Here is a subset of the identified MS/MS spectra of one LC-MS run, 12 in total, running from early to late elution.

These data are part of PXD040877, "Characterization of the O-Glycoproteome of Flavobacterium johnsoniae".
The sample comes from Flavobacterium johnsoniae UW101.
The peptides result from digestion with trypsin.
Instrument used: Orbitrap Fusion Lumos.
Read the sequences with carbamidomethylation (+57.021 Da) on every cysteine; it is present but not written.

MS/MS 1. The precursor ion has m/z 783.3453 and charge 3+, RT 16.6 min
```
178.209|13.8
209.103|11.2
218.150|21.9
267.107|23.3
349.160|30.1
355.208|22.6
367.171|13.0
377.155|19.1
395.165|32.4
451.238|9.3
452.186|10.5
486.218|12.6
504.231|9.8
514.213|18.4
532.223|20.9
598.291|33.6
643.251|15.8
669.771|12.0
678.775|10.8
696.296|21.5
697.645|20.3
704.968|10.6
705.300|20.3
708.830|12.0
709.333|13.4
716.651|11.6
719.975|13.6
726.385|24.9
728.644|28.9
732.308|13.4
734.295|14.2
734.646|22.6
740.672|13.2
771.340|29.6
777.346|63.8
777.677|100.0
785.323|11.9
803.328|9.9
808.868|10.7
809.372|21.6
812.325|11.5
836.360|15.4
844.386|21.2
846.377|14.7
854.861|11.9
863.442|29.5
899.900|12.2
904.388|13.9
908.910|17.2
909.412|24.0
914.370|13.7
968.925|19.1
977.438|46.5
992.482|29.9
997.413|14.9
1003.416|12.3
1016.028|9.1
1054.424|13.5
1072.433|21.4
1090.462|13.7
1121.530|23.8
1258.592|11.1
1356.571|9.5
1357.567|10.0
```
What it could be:
* EAGHHEAAEASHEEHKGGEHAK - 0.99
Formula: C96H142N34O36
Bond coverage: 18 of 21
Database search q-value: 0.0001
Precursor neutral mass: 2347.014 Da
What each peak is: 218.150: y2; 355.208: y3; 598.291: y6; 726.385: y7; 863.442: y8; 992.482: y9; 1121.530: y10; 1258.592: y11; 708.830: y13++; 808.868: y15++; 844.386: y16++; 908.910: y17++; 977.438: y18++; 697.645: y19+++; 716.651: y20+++; 395.165: b4; 532.223: b5; 732.308: b7; 803.328: b8; 1003.416: b10; 1090.462: b11; 678.775: b13++; 904.388: b17++; 997.413: b19++; 899.900: y17-H2O++; 968.925: y18-NH3++; 377.155: b4-H2O; 514.213: b5-H2O; 643.251: b6-H2O; 785.323: b8-H2O; 914.370: b9-H2O; 1072.433: b11-H2O; 669.771: b13-H2O++; 734.295: b14-H2O++; 367.171: a4; 504.231: a5; 777.346: precursor-H2O+++; 777.677: precursor-NH3+++; 209.103: HA internal; 267.107: HE internal; 709.333: y13++ isotope; 909.412: y17++ isotope

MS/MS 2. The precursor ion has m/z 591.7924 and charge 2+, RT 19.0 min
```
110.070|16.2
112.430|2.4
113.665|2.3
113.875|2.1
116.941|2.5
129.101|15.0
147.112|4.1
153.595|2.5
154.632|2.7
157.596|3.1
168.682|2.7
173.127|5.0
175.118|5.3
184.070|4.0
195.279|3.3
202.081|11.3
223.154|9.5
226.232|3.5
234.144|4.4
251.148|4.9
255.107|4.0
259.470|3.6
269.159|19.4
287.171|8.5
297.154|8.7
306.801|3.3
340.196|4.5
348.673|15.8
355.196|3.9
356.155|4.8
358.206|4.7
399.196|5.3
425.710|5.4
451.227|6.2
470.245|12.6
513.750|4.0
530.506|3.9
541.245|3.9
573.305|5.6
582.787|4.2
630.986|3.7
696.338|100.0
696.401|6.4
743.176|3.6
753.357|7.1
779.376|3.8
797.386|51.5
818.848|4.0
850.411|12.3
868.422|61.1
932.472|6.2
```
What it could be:
* GGSIATPEGHTR - 0.99
Formula: C48H79N17O18
Bond coverage: 6 of 11
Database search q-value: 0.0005
Precursor neutral mass: 1181.570 Da
What each peak is: 175.118: y1; 470.245: y4; 696.338: y6; 348.673: y6++; 797.386: y7; 399.196: y7++; 868.422: y8; 202.081: b3; 779.376: y7-H2O; 850.411: y8-H2O; 425.710: y8-H2O++; 184.070: b3-H2O; 297.154: b4-H2O; 582.787: precursor-H2O++; 110.070: Imm-H

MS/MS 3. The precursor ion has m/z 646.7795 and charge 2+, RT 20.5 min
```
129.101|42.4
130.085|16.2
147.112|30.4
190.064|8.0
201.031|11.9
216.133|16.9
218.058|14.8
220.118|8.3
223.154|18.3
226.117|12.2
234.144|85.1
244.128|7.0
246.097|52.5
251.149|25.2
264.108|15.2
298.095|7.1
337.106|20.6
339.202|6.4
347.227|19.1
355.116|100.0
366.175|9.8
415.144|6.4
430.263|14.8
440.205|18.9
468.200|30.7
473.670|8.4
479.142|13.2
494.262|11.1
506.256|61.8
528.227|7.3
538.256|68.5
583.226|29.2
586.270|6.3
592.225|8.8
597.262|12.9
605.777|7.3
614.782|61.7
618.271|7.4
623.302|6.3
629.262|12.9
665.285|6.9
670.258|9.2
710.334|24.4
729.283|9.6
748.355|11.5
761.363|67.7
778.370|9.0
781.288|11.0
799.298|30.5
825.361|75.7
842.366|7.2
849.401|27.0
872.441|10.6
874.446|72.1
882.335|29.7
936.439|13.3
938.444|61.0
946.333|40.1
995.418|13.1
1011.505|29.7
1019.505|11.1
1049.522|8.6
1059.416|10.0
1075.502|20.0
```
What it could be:
* GCHLDSEM(ox)ISK - 0.99
Formula: C51H85N15O20S2
Bond coverage: 10 of 10
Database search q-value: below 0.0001
Precursor neutral mass: 1291.544 Da
What each peak is: 147.112: y1; 234.144: y2; 347.227: y3; 494.262: y4; 623.302: y5; 710.334: y6; 825.361: y7; 938.444: y8; 1075.502: y9; 538.256: y9++; 618.271: y10++; 218.058: b2; 355.116: b3; 468.200: b4; 583.226: b5; 670.258: b6; 799.298: b7; 946.333: b8; 473.670: b8++; 1059.416: b9; 129.101: y1-H2O; 130.085: y1-NH3; 216.133: y2-H2O; 430.263: y4-CH4SO; 761.363: y7-CH4SO; 874.446: y8-CH4SO; 1011.505: y9-CH4SO; 506.256: y9-CH4SO++; 586.270: y10-CH4SO++; 337.106: b3-H2O; 781.288: b7-H2O; 882.335: b8-CH4SO; 995.418: b9-CH4SO; 190.064: a2; 440.205: a4; 614.782: precursor-CH4SO++; 223.154: HL-CO internal; 251.149: HL internal; 298.095: CH internal; 366.175: HLD internal; 479.142: DSEM(ox) internal

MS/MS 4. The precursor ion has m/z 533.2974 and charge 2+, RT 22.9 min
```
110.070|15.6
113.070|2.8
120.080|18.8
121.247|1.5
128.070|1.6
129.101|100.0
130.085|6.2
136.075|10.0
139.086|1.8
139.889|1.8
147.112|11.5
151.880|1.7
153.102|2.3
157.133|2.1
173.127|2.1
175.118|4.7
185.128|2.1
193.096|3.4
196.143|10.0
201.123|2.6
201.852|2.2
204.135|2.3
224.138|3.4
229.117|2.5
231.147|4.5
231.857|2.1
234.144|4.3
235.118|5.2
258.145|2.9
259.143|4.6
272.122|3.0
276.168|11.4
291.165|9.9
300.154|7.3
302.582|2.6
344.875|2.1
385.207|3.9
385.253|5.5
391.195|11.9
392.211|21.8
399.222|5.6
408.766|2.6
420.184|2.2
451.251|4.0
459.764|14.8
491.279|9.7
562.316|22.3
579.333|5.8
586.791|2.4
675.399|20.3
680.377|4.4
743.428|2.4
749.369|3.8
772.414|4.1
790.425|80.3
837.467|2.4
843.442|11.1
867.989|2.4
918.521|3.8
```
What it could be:
* FKDIAVTGSK - 0.99
Formula: C48H80N12O15
Bond coverage: 9 of 9
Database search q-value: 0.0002
Precursor neutral mass: 1064.580 Da
What each peak is: 147.112: y1; 234.144: y2; 291.165: y3; 392.211: y4; 491.279: y5; 562.316: y6; 675.399: y7; 790.425: y8; 918.521: y9; 459.764: y9++; 276.168: b2; 391.195: b3; 129.101: y1-H2O; 130.085: y1-NH3; 772.414: y8-H2O; 451.251: y9-NH3++; 259.143: b2-NH3; 157.133: IA-CO internal; 173.127: VT-CO internal; 185.128: IA internal; 201.123: VT internal; 229.117: DI internal; 258.145: VTG internal; 300.154: DIA internal; 399.222: DIAV internal; 120.080: Imm-F

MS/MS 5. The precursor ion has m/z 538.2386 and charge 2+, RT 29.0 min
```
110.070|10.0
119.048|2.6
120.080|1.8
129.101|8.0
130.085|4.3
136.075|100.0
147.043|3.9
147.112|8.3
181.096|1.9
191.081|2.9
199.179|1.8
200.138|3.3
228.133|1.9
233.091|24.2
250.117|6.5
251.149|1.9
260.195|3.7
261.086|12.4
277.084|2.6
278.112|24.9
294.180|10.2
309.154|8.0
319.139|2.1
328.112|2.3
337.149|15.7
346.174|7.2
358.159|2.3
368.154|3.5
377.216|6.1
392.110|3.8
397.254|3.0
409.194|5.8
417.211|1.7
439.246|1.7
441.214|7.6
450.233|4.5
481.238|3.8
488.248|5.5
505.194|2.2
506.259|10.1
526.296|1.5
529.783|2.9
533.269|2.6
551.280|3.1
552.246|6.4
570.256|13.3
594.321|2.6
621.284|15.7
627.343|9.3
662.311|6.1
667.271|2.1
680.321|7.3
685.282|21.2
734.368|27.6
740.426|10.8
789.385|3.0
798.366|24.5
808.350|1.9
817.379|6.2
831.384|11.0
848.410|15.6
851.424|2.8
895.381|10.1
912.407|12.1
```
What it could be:
* YNLDEM(ox)FK - 0.99
Formula: C48H70N10O16S
Bond coverage: 7 of 7
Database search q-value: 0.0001
Precursor neutral mass: 1074.463 Da
What each peak is: 147.112: y1; 294.180: y2; 441.214: y3; 570.256: y4; 685.282: y5; 798.366: y6; 912.407: y7; 278.112: b2; 129.101: y1-H2O; 130.085: y1-NH3; 377.216: y3-CH4SO; 506.259: y4-CH4SO; 552.246: y4-H2O; 621.284: y5-CH4SO; 667.271: y5-H2O; 734.368: y6-CH4SO; 848.410: y7-CH4SO; 895.381: y7-NH3; 261.086: b2-NH3; 250.117: a2; 200.138: NL-CO internal; 228.133: NL internal; 277.084: EM(ox) internal; 358.159: LDE internal; 392.110: DEM(ox) internal; 505.194: LDEM(ox) internal; 120.080: Imm-F; 136.075: Imm-Y

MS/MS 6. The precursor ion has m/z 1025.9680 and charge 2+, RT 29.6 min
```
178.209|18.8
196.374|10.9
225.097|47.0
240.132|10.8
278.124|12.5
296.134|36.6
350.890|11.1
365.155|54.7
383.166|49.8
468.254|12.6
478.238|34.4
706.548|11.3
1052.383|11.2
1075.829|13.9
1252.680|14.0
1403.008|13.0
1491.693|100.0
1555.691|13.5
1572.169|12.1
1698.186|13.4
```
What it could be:
* SHASIPFAYHVEENM(ox)FR - 0.90
Formula: C92H131N25O27S
Bond coverage: 4 of 16
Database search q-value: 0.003
Precursor neutral mass: 2049.921 Da
What each peak is: 1555.691: y12; 225.097: b2; 296.134: b3; 383.166: b4; 1491.693: y12-CH4SO; 278.124: b3-H2O; 365.155: b4-H2O; 478.238: b5-H2O

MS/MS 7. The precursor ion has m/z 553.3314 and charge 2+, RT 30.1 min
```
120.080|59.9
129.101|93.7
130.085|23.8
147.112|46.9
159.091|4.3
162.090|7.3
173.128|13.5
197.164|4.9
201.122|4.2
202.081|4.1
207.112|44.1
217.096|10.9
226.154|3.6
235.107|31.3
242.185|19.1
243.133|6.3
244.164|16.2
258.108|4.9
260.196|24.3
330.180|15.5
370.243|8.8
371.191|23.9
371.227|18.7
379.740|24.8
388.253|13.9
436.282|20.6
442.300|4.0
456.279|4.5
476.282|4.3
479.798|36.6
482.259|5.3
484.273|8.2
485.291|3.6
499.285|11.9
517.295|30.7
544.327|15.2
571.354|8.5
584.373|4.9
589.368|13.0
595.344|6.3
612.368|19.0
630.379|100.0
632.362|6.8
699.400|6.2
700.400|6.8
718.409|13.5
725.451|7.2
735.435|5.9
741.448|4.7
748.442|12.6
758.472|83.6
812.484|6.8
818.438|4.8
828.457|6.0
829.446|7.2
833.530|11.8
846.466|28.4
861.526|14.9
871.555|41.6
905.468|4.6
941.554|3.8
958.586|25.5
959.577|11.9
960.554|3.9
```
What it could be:
* FSLKLEQIK - 0.99
Formula: C52H88N12O14
Bond coverage: 8 of 8
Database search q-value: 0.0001
Precursor neutral mass: 1104.648 Da
What each peak is: 147.112: y1; 260.196: y2; 388.253: y3; 517.295: y4; 630.379: y5; 758.472: y6; 379.740: y6++; 871.555: y7; 436.282: y7++; 958.586: y8; 479.798: y8++; 235.107: b2; 476.282: b4; 589.368: b5; 718.409: b6; 846.466: b7; 129.101: y1-H2O; 130.085: y1-NH3; 242.185: y2-H2O; 370.243: y3-H2O; 371.227: y3-NH3; 499.285: y4-H2O; 612.368: y5-H2O; 741.448: y6-NH3; 217.096: b2-H2O; 330.180: b3-H2O; 571.354: b5-H2O; 700.400: b6-H2O; 828.457: b7-H2O; 829.446: b7-NH3; 207.112: a2; 544.327: precursor-H2O++; 173.128: SL-CO internal; 201.122: SL internal; 243.133: LE internal; 258.108: EQ internal; 371.191: LEQ internal; 442.300: SLKL internal; 484.273: LEQI internal; 120.080: Imm-F

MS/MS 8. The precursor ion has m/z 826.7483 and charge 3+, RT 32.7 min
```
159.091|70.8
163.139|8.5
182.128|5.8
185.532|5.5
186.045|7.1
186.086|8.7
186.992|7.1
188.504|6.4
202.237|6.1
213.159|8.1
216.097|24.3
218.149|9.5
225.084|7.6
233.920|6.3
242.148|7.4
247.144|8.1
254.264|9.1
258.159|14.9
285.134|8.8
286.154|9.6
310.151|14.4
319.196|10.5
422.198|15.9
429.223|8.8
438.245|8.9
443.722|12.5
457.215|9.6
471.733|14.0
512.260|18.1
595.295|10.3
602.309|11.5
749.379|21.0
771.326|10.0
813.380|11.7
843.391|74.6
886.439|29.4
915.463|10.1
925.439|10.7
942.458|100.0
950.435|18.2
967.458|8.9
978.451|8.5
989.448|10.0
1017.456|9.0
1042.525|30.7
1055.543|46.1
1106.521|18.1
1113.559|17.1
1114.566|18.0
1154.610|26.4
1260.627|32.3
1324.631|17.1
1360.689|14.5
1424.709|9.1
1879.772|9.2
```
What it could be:
* KAQNTNADVIVFAGVHFM(ox)AETAK - 0.90
Formula: C109H172N30O34S
Bond coverage: 9 of 22
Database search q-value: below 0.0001
Precursor neutral mass: 2477.223 Da
What each peak is: 218.149: y2; 319.196: y3; 813.380: y7; 950.435: y8; 1106.521: y10; 1324.631: y12; 843.391: b8; 422.198: b8++; 942.458: b9; 471.733: b9++; 1055.543: b10; 1154.610: b11; 602.309: y6-CH4SO; 749.379: y7-CH4SO; 886.439: y8-CH4SO; 1042.525: y10-CH4SO; 1113.559: y11-CH4SO; 1260.627: y12-CH4SO; 182.128: b2-H2O; 925.439: b9-NH3; 186.086: NA internal; 213.159: VI internal; 216.097: NT internal; 247.144: VF internal; 285.134: HF internal; 1114.566: y11-CH4SO isotope

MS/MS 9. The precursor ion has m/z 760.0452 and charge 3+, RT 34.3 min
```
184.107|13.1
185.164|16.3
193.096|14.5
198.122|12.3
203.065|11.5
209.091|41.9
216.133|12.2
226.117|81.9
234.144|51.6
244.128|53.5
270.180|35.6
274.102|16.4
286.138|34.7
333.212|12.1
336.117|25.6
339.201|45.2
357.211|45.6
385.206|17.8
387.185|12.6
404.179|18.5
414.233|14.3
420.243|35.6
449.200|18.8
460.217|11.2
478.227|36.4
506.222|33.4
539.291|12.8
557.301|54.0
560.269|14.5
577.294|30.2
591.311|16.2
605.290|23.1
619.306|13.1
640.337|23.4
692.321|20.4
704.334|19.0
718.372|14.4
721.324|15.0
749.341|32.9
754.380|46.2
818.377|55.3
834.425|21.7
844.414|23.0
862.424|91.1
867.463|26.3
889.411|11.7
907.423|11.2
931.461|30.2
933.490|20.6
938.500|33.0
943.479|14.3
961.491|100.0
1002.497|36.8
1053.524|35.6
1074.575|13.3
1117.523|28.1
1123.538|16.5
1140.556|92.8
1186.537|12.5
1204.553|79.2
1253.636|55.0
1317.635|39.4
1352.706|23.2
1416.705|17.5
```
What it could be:
* DKLGYDGLVISDALNM(ox)HSVSK - 0.99
Formula: C98H160N26O34S
Bond coverage: 18 of 20
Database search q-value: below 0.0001
Precursor neutral mass: 2277.114 Da
What each peak is: 234.144: y2; 333.212: y3; 420.243: y4; 557.301: y5; 704.334: y6; 818.377: y7; 931.461: y8; 1002.497: y9; 1117.523: y10; 1204.553: y11; 1317.635: y12; 1416.705: y13; 244.128: b2; 357.211: b3; 414.233: b4; 577.294: b5; 692.321: b6; 749.341: b7; 862.424: b8; 961.491: b9; 1074.575: b10; 539.291: y5-H2O; 640.337: y6-CH4SO; 754.380: y7-CH4SO; 867.463: y8-CH4SO; 938.500: y9-CH4SO; 1053.524: y10-CH4SO; 1140.556: y11-CH4SO; 1186.537: y11-H2O; 1253.636: y12-CH4SO; 1352.706: y13-CH4SO; 226.117: b2-H2O; 339.201: b3-H2O; 560.269: b5-NH3; 844.414: b8-H2O; 943.479: b9-H2O; 216.133: a2; 834.425: a8; 203.065: SD internal; 270.180: GLV internal; 274.102: SDA internal; 286.138: DGL internal; 336.117: GYD internal; 385.206: DGLV internal; 387.185: ISDA internal; 449.200: LGYD internal

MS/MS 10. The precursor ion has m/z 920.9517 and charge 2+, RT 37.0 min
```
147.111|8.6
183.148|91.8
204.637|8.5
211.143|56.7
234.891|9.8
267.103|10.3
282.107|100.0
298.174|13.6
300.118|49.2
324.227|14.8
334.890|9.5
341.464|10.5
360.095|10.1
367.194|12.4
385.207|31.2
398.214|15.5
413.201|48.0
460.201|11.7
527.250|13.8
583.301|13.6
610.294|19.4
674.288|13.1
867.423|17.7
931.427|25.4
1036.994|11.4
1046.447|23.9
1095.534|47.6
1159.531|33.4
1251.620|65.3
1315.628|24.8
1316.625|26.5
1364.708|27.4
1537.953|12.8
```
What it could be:
* DSPIIGVIDSGIM(ox)ENHK - 0.99
Formula: C78H129N21O28S
Bond coverage: 11 of 16
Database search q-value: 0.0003
Precursor neutral mass: 1839.889 Da
What each peak is: 147.111: y1; 398.214: y3; 527.250: y4; 674.288: y5; 931.427: y8; 1046.447: y9; 1159.531: y10; 1315.628: y12; 300.118: b3; 413.201: b4; 583.301: b6; 610.294: y5-CH4SO; 867.423: y8-CH4SO; 1095.534: y10-CH4SO; 1251.620: y12-CH4SO; 1364.708: y13-CH4SO; 282.107: b3-H2O; 385.207: a4; 183.148: PI-CO internal; 211.143: PI internal; 298.174: SPI internal; 324.227: PII internal; 1316.625: y12 isotope

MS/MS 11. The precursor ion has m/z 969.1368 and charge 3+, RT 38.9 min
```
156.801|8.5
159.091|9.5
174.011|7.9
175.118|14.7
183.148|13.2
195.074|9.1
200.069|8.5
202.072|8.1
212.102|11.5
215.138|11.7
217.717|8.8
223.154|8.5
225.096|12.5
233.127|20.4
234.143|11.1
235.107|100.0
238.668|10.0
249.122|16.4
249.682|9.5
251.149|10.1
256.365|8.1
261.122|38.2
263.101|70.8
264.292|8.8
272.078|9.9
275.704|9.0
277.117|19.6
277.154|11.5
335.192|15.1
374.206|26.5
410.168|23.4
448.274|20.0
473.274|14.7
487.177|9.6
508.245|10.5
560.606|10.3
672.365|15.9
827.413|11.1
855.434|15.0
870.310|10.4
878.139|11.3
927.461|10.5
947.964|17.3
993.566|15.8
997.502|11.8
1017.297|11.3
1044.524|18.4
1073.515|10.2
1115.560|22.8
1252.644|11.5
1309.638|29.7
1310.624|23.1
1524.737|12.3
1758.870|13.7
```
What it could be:
* DFFEPYLVHSFTIGHAGSDISHLTSK - 0.90
Formula: C134H193N33O40
Bond coverage: 11 of 25
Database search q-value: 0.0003
Precursor neutral mass: 2904.389 Da
What each peak is: 234.143: y2; 335.192: y3; 448.274: y4; 672.365: y6; 1044.524: y10; 1115.560: y11; 1309.638: y13; 947.964: y18++; 997.502: y19++; 263.101: b2; 410.168: b3; 159.091: y3-H2O++; 235.107: a2; 215.138: TI internal; 223.154: HL-CO internal; 225.096: HS internal; 233.127: PY-CO internal; 249.122: FT internal; 251.149: HL internal; 261.122: PY internal; 277.117: FE internal; 277.154: YL internal; 374.206: PYL internal; 473.274: PYLV internal

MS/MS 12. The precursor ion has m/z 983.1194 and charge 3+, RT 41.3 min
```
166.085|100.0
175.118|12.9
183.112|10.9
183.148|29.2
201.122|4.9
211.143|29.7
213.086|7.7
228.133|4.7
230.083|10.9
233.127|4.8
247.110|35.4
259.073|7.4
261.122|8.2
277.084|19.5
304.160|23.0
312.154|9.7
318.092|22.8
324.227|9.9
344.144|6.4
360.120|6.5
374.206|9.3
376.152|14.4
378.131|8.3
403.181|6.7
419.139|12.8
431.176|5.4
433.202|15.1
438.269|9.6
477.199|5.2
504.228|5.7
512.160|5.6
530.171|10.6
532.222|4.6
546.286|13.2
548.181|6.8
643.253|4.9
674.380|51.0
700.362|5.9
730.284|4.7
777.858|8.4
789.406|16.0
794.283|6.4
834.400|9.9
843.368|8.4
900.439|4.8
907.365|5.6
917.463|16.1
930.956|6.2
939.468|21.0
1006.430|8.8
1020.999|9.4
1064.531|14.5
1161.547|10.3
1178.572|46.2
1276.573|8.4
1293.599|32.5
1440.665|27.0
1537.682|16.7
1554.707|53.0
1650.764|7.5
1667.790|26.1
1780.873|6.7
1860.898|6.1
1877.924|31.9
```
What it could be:
* VM(ox)ETSDDIYPIINFDNFQDKIEER - 0.99
Formula: C129H195N31O46S
Bond coverage: 20 of 23
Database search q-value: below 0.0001
Precursor neutral mass: 2946.336 Da
What each peak is: 175.118: y1; 304.160: y2; 433.202: y3; 546.286: y4; 674.380: y5; 789.406: y6; 917.463: y7; 1064.531: y8; 1178.572: y9; 1293.599: y10; 1440.665: y11; 1554.707: y12; 777.858: y12++; 1667.790: y13; 834.400: y13++; 1780.873: y14; 1877.924: y15; 939.468: y15++; 1020.999: y16++; 247.110: b2; 376.152: b3; 477.199: b4; 794.283: b7; 907.365: b8; 900.439: y7-NH3; 1161.547: y9-NH3; 1276.573: y10-NH3; 1537.682: y12-NH3; 1650.764: y13-NH3; 1860.898: y15-NH3; 930.956: y15-NH3++; 183.112: b2-CH4SO; 312.154: b3-CH4SO; 730.284: b7-CH4SO; 843.368: b8-CH4SO; 1006.430: b9-CH4SO; 183.148: PI-CO internal; 211.143: PI internal; 228.133: IN internal; 233.127: YP-CO internal; 259.073: M(ox)E-H2O internal; 261.122: YP internal; 277.084: M(ox)E internal; 318.092: SDD internal; 324.227: PII internal; 344.144: DDI internal; 360.120: M(ox)ET-H2O internal; 374.206: IYP internal; 378.131: M(ox)ET internal; 419.139: TSDD internal; 431.176: SDDI internal; 438.269: PIIN internal; 700.362: PIINFD internal